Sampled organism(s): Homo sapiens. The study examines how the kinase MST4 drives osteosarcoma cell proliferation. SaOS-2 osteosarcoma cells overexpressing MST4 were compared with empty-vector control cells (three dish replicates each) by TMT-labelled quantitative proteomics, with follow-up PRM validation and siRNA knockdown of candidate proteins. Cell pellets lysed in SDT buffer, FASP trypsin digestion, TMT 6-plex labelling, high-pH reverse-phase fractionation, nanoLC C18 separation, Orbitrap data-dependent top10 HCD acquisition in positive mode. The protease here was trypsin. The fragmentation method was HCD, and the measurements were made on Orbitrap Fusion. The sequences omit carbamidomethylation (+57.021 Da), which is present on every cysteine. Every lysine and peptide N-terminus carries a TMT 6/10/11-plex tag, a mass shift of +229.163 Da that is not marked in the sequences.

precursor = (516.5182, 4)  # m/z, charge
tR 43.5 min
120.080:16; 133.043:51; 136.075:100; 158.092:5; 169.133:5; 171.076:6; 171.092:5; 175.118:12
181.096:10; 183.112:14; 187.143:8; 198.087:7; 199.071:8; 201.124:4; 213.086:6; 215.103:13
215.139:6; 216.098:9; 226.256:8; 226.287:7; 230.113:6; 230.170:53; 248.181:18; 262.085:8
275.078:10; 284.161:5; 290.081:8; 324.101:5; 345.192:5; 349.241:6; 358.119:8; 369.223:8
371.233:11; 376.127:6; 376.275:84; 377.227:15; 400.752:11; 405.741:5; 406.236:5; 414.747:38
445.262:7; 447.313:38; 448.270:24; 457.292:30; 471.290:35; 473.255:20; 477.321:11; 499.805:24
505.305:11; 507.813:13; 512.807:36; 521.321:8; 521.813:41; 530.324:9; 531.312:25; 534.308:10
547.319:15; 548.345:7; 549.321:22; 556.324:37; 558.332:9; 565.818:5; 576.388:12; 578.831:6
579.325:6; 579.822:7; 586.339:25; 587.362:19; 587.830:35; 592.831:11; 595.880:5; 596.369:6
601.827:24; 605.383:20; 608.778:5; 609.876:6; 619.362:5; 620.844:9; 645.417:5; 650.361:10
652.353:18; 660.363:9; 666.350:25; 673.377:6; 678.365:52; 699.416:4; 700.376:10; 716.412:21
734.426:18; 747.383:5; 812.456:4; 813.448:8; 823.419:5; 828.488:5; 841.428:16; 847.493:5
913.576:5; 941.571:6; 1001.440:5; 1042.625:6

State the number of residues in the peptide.
Number of residues: 14.

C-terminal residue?
It is lysine (K).

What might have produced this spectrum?
FATEYCNTIEGTAK, secure

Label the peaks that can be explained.
376.275 -> y1 | 447.313 -> y2 | 605.383 -> y4 | 734.426 -> y5 | 847.493 -> y6 | 448.270 -> b2 | 549.321 -> b3 | 678.365 -> b4 | 841.428 -> b5 | 1001.440 -> b6 | 587.362 -> y4-H2O | 716.412 -> y5-H2O | 531.312 -> b3-H2O | 660.363 -> b4-H2O | 823.419 -> b5-H2O | 349.241 -> a1 | 521.321 -> a3 | 230.113 -> int(GTA) | 358.119 -> int(CNT-H2O) | 376.127 -> int(CNT) | 120.080 -> F immonium | 133.043 -> C(cam) immonium | 136.075 -> Y immonium | 230.170 -> tag ion

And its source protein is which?
Dynamin-1-like protein (DNM1L, O00429), residues 340 to 353.